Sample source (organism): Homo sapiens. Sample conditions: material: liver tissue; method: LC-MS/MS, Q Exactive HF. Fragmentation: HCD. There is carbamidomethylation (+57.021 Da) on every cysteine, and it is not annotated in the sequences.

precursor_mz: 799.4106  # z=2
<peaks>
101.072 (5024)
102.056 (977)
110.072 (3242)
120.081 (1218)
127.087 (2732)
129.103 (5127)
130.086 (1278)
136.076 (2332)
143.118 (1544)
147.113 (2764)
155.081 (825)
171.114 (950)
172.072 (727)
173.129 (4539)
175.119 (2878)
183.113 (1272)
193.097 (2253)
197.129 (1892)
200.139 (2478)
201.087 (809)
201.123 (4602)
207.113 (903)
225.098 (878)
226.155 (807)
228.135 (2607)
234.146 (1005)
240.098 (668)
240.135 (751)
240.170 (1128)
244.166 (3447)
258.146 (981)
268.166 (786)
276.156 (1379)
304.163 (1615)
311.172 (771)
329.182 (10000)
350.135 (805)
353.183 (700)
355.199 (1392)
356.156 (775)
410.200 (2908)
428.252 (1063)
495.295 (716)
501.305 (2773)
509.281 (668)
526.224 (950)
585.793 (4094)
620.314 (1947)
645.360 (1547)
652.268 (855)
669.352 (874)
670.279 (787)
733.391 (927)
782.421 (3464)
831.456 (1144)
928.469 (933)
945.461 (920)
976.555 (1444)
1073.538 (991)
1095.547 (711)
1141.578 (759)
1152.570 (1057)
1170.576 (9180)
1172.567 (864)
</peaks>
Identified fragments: y1 at 147.113; y2 at 234.146; y5 at 501.305; y7 at 645.360; y10 at 945.461; y12 at 1073.538; y13 at 1170.576; y13 2+ at 585.793; b2 at 201.123; b3 at 329.182; b4 at 428.252; y1-H2O at 129.103; y1-NH3 at 130.086; y13-H2O at 1152.570; b2-H2O at 183.113; b3-H2O at 311.172; a2 at 173.129; GLS-H2O internal at 240.135; GLS internal at 258.146; PGL internal at 268.166; SPGL internal at 355.199; PGAGQD internal at 526.224; imm Q at 101.072
Proposed peptide: TVQVPGAGQDGSPGLSK
Estimated probability: 99%
Chemical formula: C67H112N20O25 | Theoretical neutral mass: 1596.8107 Da | Precursor error: -2.6 ppm | Matched intensity: 51% | Bond coverage: 9 of 16 | Protein: Glycine N-methyltransferase (GNMT, Q14749) | Protein positions: 224-240 | Taxon: Homo sapiens | Observed mass: 1596.807 Da